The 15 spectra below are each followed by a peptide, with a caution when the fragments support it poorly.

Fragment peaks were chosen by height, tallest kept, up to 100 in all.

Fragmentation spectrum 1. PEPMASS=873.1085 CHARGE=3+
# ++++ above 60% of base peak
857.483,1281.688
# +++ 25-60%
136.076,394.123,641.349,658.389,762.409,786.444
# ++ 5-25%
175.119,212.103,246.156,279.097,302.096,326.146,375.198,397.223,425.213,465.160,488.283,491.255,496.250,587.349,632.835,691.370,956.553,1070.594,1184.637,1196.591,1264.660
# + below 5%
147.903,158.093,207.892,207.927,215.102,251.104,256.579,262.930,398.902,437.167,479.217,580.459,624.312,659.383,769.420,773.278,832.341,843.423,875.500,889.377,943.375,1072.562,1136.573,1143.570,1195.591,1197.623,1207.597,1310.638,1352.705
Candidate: VDTIEERPGGAANVAM(ox)NIASLGATSR isolated at M+1
Chance of being right: 90%
Fragment ions: 857.48: y9-H2O | 762.41: y8 | 212.10: int. PGG | 691.37: y7 | 175.12: y1 | 491.26: y5 | 1196.59: b12 | 1310.64: b13 | 875.50: y9 | 843.42: b7 | 215.10: b2 | 1136.57: y11 | 1207.60: y12 | 158.09: y1-NH3

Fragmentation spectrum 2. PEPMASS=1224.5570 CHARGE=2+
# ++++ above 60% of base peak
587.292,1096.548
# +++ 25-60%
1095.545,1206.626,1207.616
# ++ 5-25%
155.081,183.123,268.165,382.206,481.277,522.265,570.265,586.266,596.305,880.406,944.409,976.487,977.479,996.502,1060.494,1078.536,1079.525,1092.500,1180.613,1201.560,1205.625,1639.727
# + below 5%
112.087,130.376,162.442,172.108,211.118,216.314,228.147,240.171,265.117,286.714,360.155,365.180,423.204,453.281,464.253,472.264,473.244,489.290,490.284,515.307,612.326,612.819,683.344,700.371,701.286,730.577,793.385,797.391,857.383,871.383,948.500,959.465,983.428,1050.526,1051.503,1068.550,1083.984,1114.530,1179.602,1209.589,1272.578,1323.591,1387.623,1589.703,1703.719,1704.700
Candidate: YTPGLNVN(deam)SNDASGLSGVDYTM(ox)R
Chance of being right: 50%
Also possible: YTPGLNVNSN(deam)DASGLSGVDYTM(ox)R (30%)
Fragment ions, assuming the first: 1060.49: y21-CH4SO²⁺ | 1092.50: y21²⁺ | 944.41: y8 | 586.27: y4 | 522.27: y4-CH4SO | 1639.73: y16-CH4SO | 1201.56: y11 | 857.38: y7 | 112.09: imm(R-NH3) | 701.29: y5 | 1050.53: y10-CH4SO | 1114.53: y10 | 1703.72: y16 | 1272.58: y12 | 1083.98: y21-NH3²⁺ | 1387.62: y13 | 793.39: y7-CH4SO | 423.20: y3 | 265.12: b2

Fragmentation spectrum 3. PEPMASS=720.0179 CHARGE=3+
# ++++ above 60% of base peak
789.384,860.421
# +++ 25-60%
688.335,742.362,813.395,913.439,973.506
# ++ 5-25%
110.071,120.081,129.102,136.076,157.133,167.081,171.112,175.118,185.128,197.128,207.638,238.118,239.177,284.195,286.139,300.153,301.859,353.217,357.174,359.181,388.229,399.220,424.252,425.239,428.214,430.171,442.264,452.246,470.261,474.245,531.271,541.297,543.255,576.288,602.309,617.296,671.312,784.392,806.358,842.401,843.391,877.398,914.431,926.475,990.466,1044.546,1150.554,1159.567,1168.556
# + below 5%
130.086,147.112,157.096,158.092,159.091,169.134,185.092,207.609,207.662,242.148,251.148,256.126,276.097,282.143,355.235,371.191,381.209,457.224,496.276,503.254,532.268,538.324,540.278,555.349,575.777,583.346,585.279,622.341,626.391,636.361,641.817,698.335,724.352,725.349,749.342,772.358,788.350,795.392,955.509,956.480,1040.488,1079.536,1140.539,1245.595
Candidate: YEHIQLEPSALAGM(ox)AGPW(ox)R
Chance of being right: 70%
Fragment ions: 913.44: b7 | 813.40: y8-CH4SO | 742.36: y7-CH4SO | 175.12: y1 | 806.36: y7 | 531.27: y4 | 1168.56: b10 | 602.31: y5 | 877.40: y8 | 784.39: b6 | 110.07: imm(H) | 359.18: y2-H2O | 671.31: b5 | 238.12: int. PSA-H2O | 474.25: y3 | 430.17: b3 | 136.08: imm(Y) | 543.26: b4 | 1150.55: b10-H2O | 585.28: y5-NH3 | 242.15: int. LAG | 158.09: y1-NH3 | 159.09: imm(W) | 457.22: b7²⁺ | 355.24: int. IQL | 749.34: y6 | 371.19: int. QLE | 575.78: b10-H2O²⁺ | 1245.60: y12 | 256.13: int. PSA

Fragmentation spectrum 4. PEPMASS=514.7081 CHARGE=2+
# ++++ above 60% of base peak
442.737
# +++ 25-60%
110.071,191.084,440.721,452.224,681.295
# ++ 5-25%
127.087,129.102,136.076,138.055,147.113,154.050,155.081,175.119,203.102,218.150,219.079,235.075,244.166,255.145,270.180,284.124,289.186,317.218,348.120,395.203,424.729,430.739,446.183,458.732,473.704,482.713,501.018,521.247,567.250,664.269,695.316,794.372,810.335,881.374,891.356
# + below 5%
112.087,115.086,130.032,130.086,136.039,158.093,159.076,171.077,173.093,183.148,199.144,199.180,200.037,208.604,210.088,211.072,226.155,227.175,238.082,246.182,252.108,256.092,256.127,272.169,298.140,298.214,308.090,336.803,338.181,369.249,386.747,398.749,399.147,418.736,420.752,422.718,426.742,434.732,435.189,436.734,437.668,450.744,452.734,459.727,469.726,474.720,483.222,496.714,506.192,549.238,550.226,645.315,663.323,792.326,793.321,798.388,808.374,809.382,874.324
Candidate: M(ox)AENN(deam)GGYR
Chance of being right: 99%
Fragment ions: 452.22: y4 | 191.08: a2 | 681.30: y6 | 219.08: b2 | 567.25: y5 | 810.34: y7 | 175.12: y1 | 155.08: b2-CH4SO | 284.12: b3-CH4SO | 348.12: b3 | 664.27: y6-NH3 | 395.20: y3 | 136.08: imm(Y) | 881.37: y8 | 792.33: y7-H2O | 550.23: y5-NH3 | 158.09: y1-NH3 | 112.09: imm(R-NH3) | 506.19: precursor-NH3²⁺ | 338.18: y2

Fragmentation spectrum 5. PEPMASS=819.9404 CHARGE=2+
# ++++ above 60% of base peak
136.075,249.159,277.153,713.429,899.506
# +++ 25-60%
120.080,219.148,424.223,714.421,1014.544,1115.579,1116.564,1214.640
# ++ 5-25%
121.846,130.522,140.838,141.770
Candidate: YLFVTDWPASLLGR isolated at M+1
Chance of being right: 90%
Fragment ions: 277.15: b2 | 899.51: y8 | 713.43: y7 | 249.16: a2 | 136.08: imm(Y) | 1115.58: y10 | 120.08: imm(F) | 1014.54: y9 | 424.22: b3 | 1214.64: y11

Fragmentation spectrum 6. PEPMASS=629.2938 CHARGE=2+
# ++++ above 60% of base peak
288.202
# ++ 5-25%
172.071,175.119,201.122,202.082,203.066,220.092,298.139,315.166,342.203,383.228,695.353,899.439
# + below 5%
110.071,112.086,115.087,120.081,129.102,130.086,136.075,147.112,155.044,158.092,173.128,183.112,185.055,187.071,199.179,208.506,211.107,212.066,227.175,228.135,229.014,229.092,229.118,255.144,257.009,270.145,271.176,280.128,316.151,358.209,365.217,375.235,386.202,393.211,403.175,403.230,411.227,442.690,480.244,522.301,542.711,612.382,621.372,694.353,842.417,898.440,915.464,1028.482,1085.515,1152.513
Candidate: NGGEGFGDFTVR isolated at M+2
Chance of being right: 90%
Fragment ions: 175.12: y1 | 899.44: y8+i | 172.07: b2 | 695.35: y6+i | 694.35: y6 | 522.30: y4 | 158.09: y1-NH3 | 120.08: imm(F) | 898.44: y8 | 229.09: b3 | 112.09: imm(R-NH3) | 155.04: b2-NH3 | 212.07: b3-NH3 | 375.24: y3 | 358.21: y3-NH3

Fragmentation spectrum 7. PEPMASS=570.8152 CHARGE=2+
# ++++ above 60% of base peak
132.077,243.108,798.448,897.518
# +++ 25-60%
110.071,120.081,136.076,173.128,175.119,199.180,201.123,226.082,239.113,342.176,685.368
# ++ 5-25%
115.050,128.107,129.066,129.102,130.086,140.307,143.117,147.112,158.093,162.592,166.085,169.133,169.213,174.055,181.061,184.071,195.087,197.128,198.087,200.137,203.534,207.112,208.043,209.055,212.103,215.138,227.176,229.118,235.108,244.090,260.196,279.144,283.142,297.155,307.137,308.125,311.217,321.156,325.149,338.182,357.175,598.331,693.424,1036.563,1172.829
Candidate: NQVLSFLYR isolated at M+1
Chance of being right: 99%
Fragment ions: 798.45: y6 | 243.11: b2 | 897.52: y7 | 685.37: y5 | 226.08: b2-NH3 | 120.08: imm(F) | 175.12: y1 | 136.08: imm(Y) | 342.18: b3 | 173.13: int. LS-CO | 201.12: int. LS | 598.33: y4 | 325.15: b3-NH3 | 321.16: y2-NH3 | 207.11: int. SF-CO | 338.18: y2 | 235.11: int. SF | 158.09: y1-NH3

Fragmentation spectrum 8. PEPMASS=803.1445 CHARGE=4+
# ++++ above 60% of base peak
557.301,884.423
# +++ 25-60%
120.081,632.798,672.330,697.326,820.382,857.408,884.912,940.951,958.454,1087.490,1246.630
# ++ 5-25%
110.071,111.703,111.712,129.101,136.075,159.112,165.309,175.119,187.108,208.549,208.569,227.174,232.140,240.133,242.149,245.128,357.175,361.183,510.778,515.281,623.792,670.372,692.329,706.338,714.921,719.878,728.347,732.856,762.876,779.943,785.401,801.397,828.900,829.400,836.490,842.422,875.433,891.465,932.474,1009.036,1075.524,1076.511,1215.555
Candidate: SVASTHTGHAVESFIDQLLQETGQDPVEGR isolated at M+1
Chance of being right: 98%
Fragment ions: 557.30: y5 | 884.42: b17²⁺ | 697.33: b14-H2O²⁺ | 120.08: imm(F) | 820.38: b16²⁺ | 958.45: y9 | 940.95: b18²⁺ | 857.41: y8 | 632.80: b13²⁺ | 672.33: y6 | 1087.49: y10 | 232.14: y2 | 762.88: b15²⁺ | 1215.56: y11 | 110.07: imm(H) | 623.79: b13-H2O²⁺ | 706.34: b14²⁺ | 159.11: a2 | 842.42: y23³⁺ | 357.18: int. IDQ | 187.11: b2 | 242.15: int. QL | 227.17: int. LL | 785.40: y14²⁺ | 175.12: y1 | 361.18: y3 | 240.13: b3-H2O

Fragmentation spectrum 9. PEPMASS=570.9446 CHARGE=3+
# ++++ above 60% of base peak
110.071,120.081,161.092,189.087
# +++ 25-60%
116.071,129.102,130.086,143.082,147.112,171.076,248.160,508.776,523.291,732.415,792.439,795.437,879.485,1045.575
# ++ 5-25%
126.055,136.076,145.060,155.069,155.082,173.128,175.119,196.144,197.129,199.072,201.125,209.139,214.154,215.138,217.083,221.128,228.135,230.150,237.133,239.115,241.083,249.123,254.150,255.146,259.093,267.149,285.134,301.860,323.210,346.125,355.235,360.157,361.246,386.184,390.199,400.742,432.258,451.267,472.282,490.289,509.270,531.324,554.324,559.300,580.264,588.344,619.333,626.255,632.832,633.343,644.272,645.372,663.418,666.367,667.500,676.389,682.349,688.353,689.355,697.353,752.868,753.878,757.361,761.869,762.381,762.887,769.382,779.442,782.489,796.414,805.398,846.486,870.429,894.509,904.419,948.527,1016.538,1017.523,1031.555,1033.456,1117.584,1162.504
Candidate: TSEEFTHFLEELTK
Chance of being right: 99%
Fragment ions: 161.09: a2 | 110.07: imm(H) | 189.09: b2 | 120.08: imm(F) | 248.16: y2 | 147.11: y1 | 129.10: y1-H2O | 879.49: y7 | 116.07: y2-NH3²⁺ | 508.78: y8²⁺ | 130.09: y1-NH3 | 732.42: y6 | 171.08: b2-H2O | 217.08: int. SE | 259.09: int. EE | 559.30: y9²⁺ | 1016.54: y8 | 197.13: int. LT-H2O | 619.33: y5 | 632.83: y10²⁺ | 490.29: y4 | 361.25: y3 | 805.40: y13²⁺ | 1117.58: y9 | 346.13: int. SEE | 230.15: y2-H2O | 752.87: y12-H2O²⁺ | 249.12: int. FT | 697.35: y11²⁺ | 761.87: y12²⁺ | 199.07: int. SE-H2O | 241.08: int. EE-H2O | 386.18: int. FTH | 239.12: int. TH | 688.35: y11-H2O²⁺ | 215.14: int. LT | 221.13: int. FT-CO | 472.28: y4-H2O | 285.13: int. HF | 237.13: y4-NH3²⁺

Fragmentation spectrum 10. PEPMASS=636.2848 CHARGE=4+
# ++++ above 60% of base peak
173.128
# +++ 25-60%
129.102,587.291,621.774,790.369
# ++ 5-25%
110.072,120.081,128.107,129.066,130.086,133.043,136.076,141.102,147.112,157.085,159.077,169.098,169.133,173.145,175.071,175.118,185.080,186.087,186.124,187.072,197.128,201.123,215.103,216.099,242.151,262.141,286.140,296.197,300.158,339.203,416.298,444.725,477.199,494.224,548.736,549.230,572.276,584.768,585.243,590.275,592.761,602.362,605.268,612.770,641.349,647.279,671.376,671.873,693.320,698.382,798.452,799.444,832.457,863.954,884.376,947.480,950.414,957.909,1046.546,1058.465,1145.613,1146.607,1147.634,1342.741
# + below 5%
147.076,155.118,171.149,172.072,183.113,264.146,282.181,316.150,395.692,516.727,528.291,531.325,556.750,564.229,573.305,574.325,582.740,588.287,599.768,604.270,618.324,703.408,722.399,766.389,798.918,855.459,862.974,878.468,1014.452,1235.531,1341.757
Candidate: TVDALQFHEEHGEVC(cam)PAQW(diox)EK
Chance of being right: 85%
Fragment ions: 173.13: a2 | 129.10: y1-H2O | 790.37: y6 | 147.11: y1 | 201.12: b2 | 130.09: y1-NH3 | 110.07: imm(H) | 950.41: y7 | 693.32: y5 | 120.08: imm(F) | 884.38: y14²⁺ | 494.22: y3 | 300.16: int. DAL | 286.14: int. VDA | 477.20: y3-NH3 | 133.04: imm(C(cam)) | 957.91: y15²⁺ | 604.27: y4-H2O | 395.69: y6²⁺ | 1235.53: y10 | 183.11: b2-H2O | 316.15: b3 | 516.73: y8-NH3²⁺

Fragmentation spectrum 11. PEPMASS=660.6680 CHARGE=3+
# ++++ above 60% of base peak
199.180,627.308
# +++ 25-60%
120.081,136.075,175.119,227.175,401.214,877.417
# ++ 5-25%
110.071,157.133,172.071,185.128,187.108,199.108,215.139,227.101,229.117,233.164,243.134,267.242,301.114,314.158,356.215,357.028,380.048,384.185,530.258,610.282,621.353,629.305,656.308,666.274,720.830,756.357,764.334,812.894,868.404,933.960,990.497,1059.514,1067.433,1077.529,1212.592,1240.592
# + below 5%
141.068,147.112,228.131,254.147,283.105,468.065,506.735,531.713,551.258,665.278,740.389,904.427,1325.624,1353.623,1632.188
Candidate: IIELAEALDSYIPEPER, carrying a sodium ion in place of a proton (+21.982 Da) at an undetermined site
Chance of being right: 90%
Fragment ions: 627.31: y5 | 199.18: a2 | 877.42: y15²⁺ | 401.21: y3 | 136.08: imm(Y) | 175.12: y1 | 227.18: b2 | 812.89: y14²⁺ | 756.36: y13²⁺ | 314.16: y5²⁺ | 1240.59: b11 | 243.13: int. IE | 530.26: y4 | 215.14: int. IE-CO | 384.19: y3-NH3 | 157.13: int. LA-CO | 990.50: b9 | 227.10: int. PE | 199.11: int. PE-CO | 1077.53: b10 | 868.40: y15-H2O²⁺ | 933.96: y16²⁺ | 656.31: y11²⁺ | 185.13: int. LA | 356.22: b3 | 720.83: y12²⁺ | 1059.51: b10-H2O | 610.28: y5-NH3 | 740.39: y6

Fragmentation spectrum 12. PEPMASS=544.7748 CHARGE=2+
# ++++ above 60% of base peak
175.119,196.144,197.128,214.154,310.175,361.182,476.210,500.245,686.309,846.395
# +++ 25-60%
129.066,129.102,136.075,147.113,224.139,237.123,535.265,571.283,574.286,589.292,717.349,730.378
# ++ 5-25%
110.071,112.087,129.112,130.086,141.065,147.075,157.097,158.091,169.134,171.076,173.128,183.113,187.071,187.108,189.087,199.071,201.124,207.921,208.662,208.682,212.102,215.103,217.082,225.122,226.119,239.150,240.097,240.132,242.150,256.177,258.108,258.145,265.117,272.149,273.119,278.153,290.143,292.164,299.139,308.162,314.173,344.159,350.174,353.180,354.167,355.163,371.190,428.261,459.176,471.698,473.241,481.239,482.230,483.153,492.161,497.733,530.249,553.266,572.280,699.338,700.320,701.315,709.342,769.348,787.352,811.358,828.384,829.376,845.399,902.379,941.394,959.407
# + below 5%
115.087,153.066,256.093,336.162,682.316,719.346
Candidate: QIEQLDADR isolated at M+1
Chance of being right: 99%
Fragment ions: 846.40: y7 | 175.12: y1 | 361.18: y3 | 214.15: a2 | 476.21: y4 | 589.29: y5 | 571.28: y5-H2O | 535.27: precursor-H2O²⁺ | 717.35: y6 | 224.14: b2-H2O | 353.18: b3-H2O | 225.12: b2-NH3 | 700.32: y6-NH3 | 828.38: y7-H2O | 354.17: b3-NH3 | 242.15: b2 | 481.24: b4-H2O | 371.19: b3 | 290.14: y2 | 482.23: b4-NH3 | 699.34: y6-H2O | 350.17: y6-H2O²⁺ | 273.12: y2-NH3 | 709.34: b6-H2O | 829.38: y7-NH3 | 344.16: y3-NH3 | 112.09: imm(R-NH3) | 158.09: y1-NH3 | 459.18: y4-NH3 | 129.11: imm(R)

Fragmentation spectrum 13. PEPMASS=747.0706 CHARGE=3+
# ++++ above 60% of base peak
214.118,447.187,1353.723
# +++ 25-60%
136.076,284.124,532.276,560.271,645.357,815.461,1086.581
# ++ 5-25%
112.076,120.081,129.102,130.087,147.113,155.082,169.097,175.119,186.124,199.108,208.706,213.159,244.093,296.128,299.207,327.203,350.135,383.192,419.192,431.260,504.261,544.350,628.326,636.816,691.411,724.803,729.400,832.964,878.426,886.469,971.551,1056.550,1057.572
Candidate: GGVIPGEYIPAVDK(fo)GIQEQLK
Chance of being right: 40%
Fragment ions: 214.12: b3 | 447.19: int. PGEY | 560.27: int. PGEYI | 815.46: y7 | 284.12: int. PGE | 645.36: y5 | 136.08: imm(Y) | 1086.58: y9 | 129.10: y1-H2O | 147.11: y1 | 886.47: b9 | 169.10: int. PA | 299.21: a4 | 130.09: y1-NH3 | 327.20: b4 | 628.33: y5-NH3 | 155.08: int. PG | 350.14: int. GEY | 186.12: a3 | 213.16: int. VI | 971.55: y8 | 383.19: int. PAVD

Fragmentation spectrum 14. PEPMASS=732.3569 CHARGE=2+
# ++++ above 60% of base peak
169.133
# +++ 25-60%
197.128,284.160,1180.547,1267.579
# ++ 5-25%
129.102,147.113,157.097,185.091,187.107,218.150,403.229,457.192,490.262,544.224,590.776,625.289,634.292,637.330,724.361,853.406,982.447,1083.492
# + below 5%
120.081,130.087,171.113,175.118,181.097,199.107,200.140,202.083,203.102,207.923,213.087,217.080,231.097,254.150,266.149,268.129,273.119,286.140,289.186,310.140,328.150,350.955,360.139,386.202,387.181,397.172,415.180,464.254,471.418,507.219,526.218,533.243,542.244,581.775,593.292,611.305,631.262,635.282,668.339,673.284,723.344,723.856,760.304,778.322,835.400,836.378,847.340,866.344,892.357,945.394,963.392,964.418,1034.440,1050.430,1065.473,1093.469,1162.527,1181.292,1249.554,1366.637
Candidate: PVSPTEESFSNAAK
Chance of being right: 99%
Fragment ions: 169.13: a2 | 197.13: b2 | 284.16: b3 | 1180.55: y11 | 1267.58: y12 | 724.36: y7 | 853.41: y8 | 590.78: y11²⁺ | 1083.49: y10 | 982.45: y9 | 490.26: y5 | 187.11: int. VS | 218.15: y2 | 634.29: y12²⁺ | 637.33: y6 | 157.10: int. SP-CO | 457.19: int. PTEE | 185.09: int. SP | 147.11: y1 | 403.23: y4 | 544.22: int. PTEES | 625.29: y12-H2O²⁺ | 129.10: y1-H2O | 199.11: int. PT | 289.19: y3 | 1366.64: y13 | 213.09: int. TE-H2O | 266.15: b3-H2O | 130.09: y1-NH3 | 328.15: int. PTE | 415.18: int. SPTE | 1162.53: y11-H2O | 171.11: int. PT-CO | 231.10: int. TE | 581.78: y11-H2O²⁺ | 203.10: int. TE-CO | 120.08: imm(F) | 533.24: y10-H2O²⁺ | 268.13: int. SPT-H2O | 1065.47: y10-H2O | 310.14: int. PTE-H2O | 723.34: precursor-H2O²⁺ | 286.14: int. SPT | 181.10: int. PT-H2O | 360.14: int. TEE | 835.40: y8-H2O | 273.12: int. SNA | 202.08: int. SN | 200.14: y2-H2O | 836.38: y8-NH3 | 611.31: b6 | 593.29: b6-H2O | 217.08: int. ES | 464.25: b5-H2O | 386.20: y4-NH3

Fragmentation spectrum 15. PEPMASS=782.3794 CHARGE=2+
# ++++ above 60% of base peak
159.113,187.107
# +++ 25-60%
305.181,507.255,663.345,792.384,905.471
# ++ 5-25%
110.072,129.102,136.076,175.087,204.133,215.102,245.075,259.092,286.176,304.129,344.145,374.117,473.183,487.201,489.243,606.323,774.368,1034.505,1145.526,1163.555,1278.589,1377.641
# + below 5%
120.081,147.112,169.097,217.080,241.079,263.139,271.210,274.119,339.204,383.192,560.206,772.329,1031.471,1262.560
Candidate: SVVDEELEGVW(ox)TGK
Chance of being right: 90%
Fragment ions: 159.11: a2 | 187.11: b2 | 507.26: y4 | 663.35: y6 | 305.18: y3 | 905.47: y8 | 792.38: y7 | 1278.59: y11 | 215.10: int. VD | 204.13: y2 | 129.10: y1-H2O | 1034.51: y9 | 489.24: y4-H2O | 1163.56: y10 | 1377.64: y12 | 286.18: b3 | 344.15: int. VDE | 374.12: int. DEE | 245.08: int. DE | 304.13: int. W(ox)T | 259.09: int. EE | 606.32: y5 | 487.20: int. DEEL | 241.08: int. EE-H2O | 383.19: b4-H2O | 217.08: int. DE-CO | 147.11: y1 | 169.10: b2-H2O

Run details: The digesting enzyme was trypsin. Instrument used: Q Exactive. Fragmentation used: HCD.